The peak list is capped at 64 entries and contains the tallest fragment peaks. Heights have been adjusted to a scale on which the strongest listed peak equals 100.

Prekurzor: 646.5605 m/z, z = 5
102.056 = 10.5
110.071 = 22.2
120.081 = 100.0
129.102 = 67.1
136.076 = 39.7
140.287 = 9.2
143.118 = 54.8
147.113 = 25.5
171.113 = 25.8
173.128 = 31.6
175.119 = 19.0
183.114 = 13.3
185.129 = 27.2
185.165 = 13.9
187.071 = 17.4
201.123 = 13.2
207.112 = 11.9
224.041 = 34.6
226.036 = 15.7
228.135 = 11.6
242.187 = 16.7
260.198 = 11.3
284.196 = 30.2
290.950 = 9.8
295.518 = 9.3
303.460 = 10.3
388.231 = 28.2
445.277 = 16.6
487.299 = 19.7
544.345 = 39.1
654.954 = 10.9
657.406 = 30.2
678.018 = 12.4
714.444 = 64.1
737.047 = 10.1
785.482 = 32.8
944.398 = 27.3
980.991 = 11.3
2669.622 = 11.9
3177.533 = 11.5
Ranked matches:
1. LKKETNIPVFHDDQHGTAIVTVAGLVNALK: probable, 90%
Molecular formula: C145H238N40O43 | Calculated mass: 3227.7666 Da | Precursor mass error: -0.2 ppm | Explained intensity: 48% | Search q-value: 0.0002 | Source protein: Bifunctional malic/malolactic enzyme (ytsJ, O34962) | Protein positions: 147-176 | Neutral mass: 3227.766 Da
Marked peaks: 147.113 is y(1); 260.198 is y(2); 445.277 is y(4); 544.345 is y(5); 714.444 is y(7); 785.482 is y(8); 242.187 is b(2); 980.991 is b(17)^2; 678.018 is b(18)^3; 129.102 is y(1)-H2O; 228.135 is int(VAG); 284.196 is int(AIV); 102.056 is imm. E; 110.071 is imm. H; 120.081 is imm. F

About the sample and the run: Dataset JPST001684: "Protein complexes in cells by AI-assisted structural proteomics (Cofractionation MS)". The sample was taken from Bacillus subtilis subsp. subtilis str. 168. Sample conditions: strain: 168. The peptides come from proteins digested with trypsin. Instrument: Q Exactive.